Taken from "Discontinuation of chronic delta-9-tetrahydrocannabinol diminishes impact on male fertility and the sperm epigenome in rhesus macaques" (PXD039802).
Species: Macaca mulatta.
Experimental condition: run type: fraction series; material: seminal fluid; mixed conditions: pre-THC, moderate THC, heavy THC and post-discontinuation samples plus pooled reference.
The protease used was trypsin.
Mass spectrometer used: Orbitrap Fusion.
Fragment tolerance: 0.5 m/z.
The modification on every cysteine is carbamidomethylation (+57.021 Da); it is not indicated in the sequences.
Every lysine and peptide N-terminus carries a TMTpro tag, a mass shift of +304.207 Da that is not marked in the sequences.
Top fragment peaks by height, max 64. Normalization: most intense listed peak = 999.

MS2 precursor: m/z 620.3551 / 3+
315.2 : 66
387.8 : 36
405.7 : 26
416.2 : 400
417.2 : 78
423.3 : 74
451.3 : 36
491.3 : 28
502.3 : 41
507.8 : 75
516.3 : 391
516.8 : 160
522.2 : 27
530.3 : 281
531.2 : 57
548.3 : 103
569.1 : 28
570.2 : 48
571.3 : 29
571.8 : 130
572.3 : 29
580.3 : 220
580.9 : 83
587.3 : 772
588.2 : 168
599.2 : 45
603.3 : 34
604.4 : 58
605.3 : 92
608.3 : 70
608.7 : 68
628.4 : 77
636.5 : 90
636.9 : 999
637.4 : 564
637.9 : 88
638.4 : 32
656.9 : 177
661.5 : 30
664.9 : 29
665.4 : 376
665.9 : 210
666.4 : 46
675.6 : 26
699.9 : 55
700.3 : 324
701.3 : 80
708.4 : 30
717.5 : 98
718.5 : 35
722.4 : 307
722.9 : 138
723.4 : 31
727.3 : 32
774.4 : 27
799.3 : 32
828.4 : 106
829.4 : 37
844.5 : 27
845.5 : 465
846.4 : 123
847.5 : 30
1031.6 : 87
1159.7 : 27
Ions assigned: 416.2: y(4), 417.2: y(4)+i, 491.3: b(2), 516.3: b(7)^2, 530.3: y(5), 531.2: y(5)+i, 571.8: y(11)^2, 580.3: b(8)^2, 587.3: y(6), 588.2: y(6)+i, 604.4: b(3), 636.9: b(9)^2, 656.9: b(10)-H2O^2 or b(10)-NH3^2, 665.4: b(10)^2, 700.3: y(7), 701.3: y(7)+i, 717.5: b(4), 718.5: b(4)+i, 722.4: b(11)^2, 774.4: b(5), 828.4: y(8), 829.4: y(8)+i, 845.5: b(6), 846.4: b(6)+i, 1031.6: b(7), 1159.7: b(8)
Proposed peptides:
1. SVLLGAWQLGNPGSR (confidence 99%)
Modified residues: only the fixed ones | Elemental formula: C77[13C]7H136N22[15N]2O23 | Error: +2.6 ppm | Explained intensity: 68% | Bond coverage: 10 of 14 | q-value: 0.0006 | Measured neutral mass: 1858.043 Da | Order not shown by the fragments: S1-V2, P12-R15